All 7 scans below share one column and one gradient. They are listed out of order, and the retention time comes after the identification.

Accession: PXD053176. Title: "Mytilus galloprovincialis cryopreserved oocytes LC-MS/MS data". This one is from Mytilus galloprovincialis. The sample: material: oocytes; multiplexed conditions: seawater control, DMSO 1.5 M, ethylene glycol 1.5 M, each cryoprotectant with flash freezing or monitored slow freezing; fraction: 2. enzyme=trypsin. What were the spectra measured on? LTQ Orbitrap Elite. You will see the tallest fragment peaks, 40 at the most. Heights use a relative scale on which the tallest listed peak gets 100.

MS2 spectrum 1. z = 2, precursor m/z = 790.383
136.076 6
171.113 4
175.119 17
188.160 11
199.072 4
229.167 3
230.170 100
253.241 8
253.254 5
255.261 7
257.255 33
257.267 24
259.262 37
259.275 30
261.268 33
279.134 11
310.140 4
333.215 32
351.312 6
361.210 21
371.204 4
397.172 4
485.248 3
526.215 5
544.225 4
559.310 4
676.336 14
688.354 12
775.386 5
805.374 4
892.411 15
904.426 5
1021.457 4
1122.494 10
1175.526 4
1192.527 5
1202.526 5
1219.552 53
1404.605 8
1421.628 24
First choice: [TMT6plex]-MPTESESSNNVR 99%
Peak labels:
175.119,y1
676.336,y6
805.374,y7
892.411,y8
1021.457,y9
1122.494,y10
1219.552,y11
361.210,b1
559.310,b3
688.354,b4
775.386,b5
904.426,b6
1192.527,b9
371.204,y3-17
485.248,y4-17
1202.526,y11-17
333.215,a1
544.225,internal-PTESE
230.170,cleaved tag
Elution time: 65.8 minutes

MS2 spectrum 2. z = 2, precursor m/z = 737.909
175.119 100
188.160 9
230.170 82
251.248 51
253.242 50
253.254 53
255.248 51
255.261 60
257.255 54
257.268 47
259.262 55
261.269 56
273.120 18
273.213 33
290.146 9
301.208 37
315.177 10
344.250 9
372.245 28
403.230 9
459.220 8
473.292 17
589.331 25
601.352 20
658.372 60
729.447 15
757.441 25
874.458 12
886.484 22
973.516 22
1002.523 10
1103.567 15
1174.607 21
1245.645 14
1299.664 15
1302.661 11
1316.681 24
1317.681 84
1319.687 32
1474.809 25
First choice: [TMT6plex]-AATQGVESVIDR 99%
Peak labels:
175.119,y1
290.146,y2
403.230,y3
589.331,y5
874.458,y8
1002.523,y9
1103.567,y10
1174.607,y11
301.208,b1
372.245,b2
473.292,b3
601.352,b4
658.372,b5
757.441,b6
886.484,b7
973.516,b8
273.120,y2-17
273.213,a1
344.250,a2
729.447,a6
1474.809,p
230.170,cleaved tag
Elution time: 95.4 minutes

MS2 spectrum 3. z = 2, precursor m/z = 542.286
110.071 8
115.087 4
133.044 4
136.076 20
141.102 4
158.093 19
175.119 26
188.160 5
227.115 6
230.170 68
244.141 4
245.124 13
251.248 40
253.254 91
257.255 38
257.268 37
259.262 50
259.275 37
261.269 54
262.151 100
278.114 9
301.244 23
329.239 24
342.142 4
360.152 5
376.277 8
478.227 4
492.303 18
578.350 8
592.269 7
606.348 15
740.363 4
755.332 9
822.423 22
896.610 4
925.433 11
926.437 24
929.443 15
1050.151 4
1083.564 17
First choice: [TMT6plex]-VYNTDSR 99%
Peak labels:
175.119,y1
262.151,y2
478.227,y4
592.269,y5
755.332,y6
329.239,b1
492.303,b2
606.348,b3
822.423,b5
158.093,y1-17
244.141,y2-18
245.124,y2-17
360.152,y3-17
301.244,a1
578.350,a3
1083.564,p
136.076,imm Y
230.170,cleaved tag
Elution time: 52.9 minutes

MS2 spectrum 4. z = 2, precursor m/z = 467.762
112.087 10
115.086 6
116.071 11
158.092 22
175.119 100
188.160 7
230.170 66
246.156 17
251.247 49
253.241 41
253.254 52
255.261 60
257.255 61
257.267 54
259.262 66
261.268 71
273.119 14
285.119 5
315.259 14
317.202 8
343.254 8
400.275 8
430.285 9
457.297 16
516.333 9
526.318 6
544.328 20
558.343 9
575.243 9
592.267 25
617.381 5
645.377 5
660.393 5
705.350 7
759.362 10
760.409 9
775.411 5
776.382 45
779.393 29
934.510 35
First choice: [TMT6plex]-IGGSTDR 99%
Peak labels:
175.119,y1
592.267,y6
343.254,b1
400.275,b2
457.297,b3
544.328,b4
645.377,b5
760.409,b6
158.092,y1-17
273.119,y2-17
575.243,y6-17
526.318,b4-18
315.259,a1
516.333,a4
617.381,a5
934.510,p
112.087,imm R-17
230.170,cleaved tag
Elution time: 45.6 minutes

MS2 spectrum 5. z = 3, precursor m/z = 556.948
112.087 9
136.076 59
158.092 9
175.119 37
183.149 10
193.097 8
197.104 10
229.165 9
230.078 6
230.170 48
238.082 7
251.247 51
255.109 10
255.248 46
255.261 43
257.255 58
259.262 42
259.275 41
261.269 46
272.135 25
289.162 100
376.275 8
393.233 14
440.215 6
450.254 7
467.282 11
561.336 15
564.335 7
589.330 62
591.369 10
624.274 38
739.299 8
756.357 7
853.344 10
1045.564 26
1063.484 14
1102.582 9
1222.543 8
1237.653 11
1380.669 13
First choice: [TMT6plex]-YGRPLNDGYDNR 99%
Peak labels:
175.119,y1
289.162,y2
624.274,y5
739.299,y6
853.344,y7
1063.484,y9
393.233,b1
450.254,b2
1045.564,b7
1102.582,b8
1380.669,b10
158.092,y1-17
272.135,y2-17
589.330,b3-17
230.078,internal-ND
440.215,internal-PLND
112.087,imm R-17
136.076,imm Y
230.170,cleaved tag
Elution time: 67.8 minutes

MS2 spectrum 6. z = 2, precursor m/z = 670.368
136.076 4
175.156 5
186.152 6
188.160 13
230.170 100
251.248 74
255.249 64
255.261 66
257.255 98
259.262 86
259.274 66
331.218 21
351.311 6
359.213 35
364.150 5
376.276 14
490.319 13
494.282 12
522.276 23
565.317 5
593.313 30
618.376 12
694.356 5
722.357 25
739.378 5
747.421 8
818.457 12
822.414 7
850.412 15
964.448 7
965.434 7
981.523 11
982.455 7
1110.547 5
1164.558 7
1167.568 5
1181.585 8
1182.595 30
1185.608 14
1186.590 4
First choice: [TMT6plex]-EYAEQNK[TMT6plex] 99%
Peak labels:
376.276,y1
490.319,y2
618.376,y3
747.421,y4
818.457,y5
981.523,y6
359.213,b1
522.276,b2
593.313,b3
722.357,b4
850.412,b5
964.448,b6
331.218,a1
494.282,a2
565.317,a3
694.356,a4
822.414,a5
364.150,internal-YAE
136.076,imm Y
230.170,cleaved tag
Elution time: 60.6 minutes

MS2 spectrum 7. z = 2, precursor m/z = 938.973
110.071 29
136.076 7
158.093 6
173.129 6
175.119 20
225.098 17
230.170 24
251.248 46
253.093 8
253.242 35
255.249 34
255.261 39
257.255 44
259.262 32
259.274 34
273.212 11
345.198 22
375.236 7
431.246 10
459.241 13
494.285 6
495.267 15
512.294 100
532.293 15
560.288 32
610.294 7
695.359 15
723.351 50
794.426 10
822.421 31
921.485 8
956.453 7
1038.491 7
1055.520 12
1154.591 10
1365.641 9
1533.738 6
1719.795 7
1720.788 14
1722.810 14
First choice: [TMT6plex]-DNTYVVNNTDHSIR 99%
Peak labels:
175.119,y1
375.236,y3
512.294,y4
956.453,y8
1055.520,y9
1154.591,y10
345.198,b1
459.241,b2
560.288,b3
723.351,b4
822.421,b5
921.485,b6
1365.641,b10
158.093,y1-17
494.285,y4-18
495.267,y4-17
610.294,y5-17
1038.491,y9-17
431.246,a2
532.293,a3
695.359,a4
794.426,a5
225.098,internal-HS
253.093,internal-DH
110.071,imm H
136.076,imm Y
230.170,cleaved tag
Elution time: 71.4 minutes